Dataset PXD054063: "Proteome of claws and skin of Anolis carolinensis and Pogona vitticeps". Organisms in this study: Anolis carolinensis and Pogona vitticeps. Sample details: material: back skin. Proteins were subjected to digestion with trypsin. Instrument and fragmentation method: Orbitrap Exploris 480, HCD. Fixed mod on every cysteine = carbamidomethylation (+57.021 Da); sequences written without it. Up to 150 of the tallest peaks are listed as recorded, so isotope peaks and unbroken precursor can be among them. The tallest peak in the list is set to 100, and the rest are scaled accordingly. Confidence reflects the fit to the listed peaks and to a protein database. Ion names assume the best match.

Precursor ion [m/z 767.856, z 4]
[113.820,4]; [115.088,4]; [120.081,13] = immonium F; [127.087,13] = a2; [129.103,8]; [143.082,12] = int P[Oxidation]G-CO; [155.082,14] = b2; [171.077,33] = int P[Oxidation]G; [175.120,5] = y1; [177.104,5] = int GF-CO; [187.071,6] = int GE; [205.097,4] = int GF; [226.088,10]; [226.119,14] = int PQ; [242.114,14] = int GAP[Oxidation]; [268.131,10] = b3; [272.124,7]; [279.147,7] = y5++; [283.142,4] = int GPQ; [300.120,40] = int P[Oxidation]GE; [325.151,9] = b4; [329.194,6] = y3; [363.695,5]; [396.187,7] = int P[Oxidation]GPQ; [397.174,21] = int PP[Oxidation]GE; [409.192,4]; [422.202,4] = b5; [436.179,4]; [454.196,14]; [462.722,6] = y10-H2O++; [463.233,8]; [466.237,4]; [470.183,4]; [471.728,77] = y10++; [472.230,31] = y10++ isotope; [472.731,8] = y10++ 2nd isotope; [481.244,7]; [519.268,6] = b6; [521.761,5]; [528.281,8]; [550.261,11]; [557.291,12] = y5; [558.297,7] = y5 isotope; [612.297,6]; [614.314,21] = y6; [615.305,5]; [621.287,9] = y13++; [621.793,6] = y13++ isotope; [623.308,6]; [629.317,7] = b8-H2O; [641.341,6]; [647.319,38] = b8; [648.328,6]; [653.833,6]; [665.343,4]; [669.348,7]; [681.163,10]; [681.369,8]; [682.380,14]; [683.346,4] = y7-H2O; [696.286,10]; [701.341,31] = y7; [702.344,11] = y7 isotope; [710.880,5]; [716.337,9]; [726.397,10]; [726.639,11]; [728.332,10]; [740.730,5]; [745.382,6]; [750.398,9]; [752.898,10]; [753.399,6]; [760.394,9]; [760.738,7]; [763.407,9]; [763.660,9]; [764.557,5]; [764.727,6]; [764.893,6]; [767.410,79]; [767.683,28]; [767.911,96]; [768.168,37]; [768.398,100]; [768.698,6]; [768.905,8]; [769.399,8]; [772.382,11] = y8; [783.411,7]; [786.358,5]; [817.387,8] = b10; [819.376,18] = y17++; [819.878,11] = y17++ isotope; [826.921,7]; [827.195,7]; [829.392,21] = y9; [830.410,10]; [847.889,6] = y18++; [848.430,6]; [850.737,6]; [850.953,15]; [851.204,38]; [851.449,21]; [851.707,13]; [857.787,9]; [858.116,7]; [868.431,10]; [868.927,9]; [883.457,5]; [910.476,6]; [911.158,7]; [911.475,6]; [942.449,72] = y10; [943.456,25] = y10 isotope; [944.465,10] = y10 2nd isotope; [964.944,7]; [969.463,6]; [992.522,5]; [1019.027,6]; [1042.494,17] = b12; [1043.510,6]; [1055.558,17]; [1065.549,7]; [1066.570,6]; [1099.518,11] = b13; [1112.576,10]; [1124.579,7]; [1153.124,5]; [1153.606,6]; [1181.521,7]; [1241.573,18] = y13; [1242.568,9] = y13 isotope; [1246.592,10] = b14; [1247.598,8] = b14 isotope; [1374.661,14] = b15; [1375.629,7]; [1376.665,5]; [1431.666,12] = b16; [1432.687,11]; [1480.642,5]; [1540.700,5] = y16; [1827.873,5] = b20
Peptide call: GPP[Oxidation]GPPGAP[Oxidation]GPQGFQGPP[Oxidation]GEP[Oxidation]GEP[Oxidation]GASGPMGPR
Probability: 65%
Other possibilities: something unlisted (35%)
Observed mass: 3067.395 Da